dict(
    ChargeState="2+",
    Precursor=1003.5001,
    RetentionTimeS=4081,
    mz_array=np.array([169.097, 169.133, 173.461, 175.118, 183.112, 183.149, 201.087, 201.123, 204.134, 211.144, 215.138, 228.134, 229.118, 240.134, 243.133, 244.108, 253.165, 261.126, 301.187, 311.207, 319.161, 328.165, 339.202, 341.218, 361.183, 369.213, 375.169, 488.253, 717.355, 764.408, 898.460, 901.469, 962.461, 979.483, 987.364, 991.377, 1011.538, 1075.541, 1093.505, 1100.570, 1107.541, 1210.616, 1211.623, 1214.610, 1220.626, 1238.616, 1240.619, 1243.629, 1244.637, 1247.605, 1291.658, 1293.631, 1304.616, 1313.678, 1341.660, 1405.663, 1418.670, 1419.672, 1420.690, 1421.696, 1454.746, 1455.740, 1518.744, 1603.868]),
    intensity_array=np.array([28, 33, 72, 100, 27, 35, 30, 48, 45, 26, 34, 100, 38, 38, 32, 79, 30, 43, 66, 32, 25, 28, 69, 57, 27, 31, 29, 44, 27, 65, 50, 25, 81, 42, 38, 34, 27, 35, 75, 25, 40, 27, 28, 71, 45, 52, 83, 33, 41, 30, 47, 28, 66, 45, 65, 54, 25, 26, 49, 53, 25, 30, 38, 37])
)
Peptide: LNIM[Oxidation]LTGGDLPDSM[Oxidation]ILDR [0.99]
Mods: oxidation on M4 and oxidation on M14
Elemental formula: C84H144N22O30S2
Theoretical neutral mass: 2004.9860 Da
Intensity explained: 33%
Observed mass: 2004.986 Da
Peak annotations: b2 = 228.13, y1 = 175.12, y12-CH4SO = 1240.62, y8 = 962.46, y12 = 1304.62, y13-CH4SO = 1341.66, b3 = 341.22, y13 = 1405.66, b12-H2O = 1238.62, y8-CH4SO = 898.46, b4 = 488.25, y14 = 1518.74, y9 = 1075.54, y14-CH4SO 13C = 1455.74, NIM[Oxidation] internal = 375.17, y9-CH4SO = 1011.54, y14-CH4SO = 1454.75
Likely also present: LMGEFLVNAQGEDVVAGVR, charge 2, m/z 1002.51; its peaks: y9 = 901.47, y11 = 1100.57, y12 = 1214.61, y13 = 1313.68

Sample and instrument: Proteins were subjected to digestion with trypsin. Instrument: Orbitrap Fusion (fragmentation by HCD).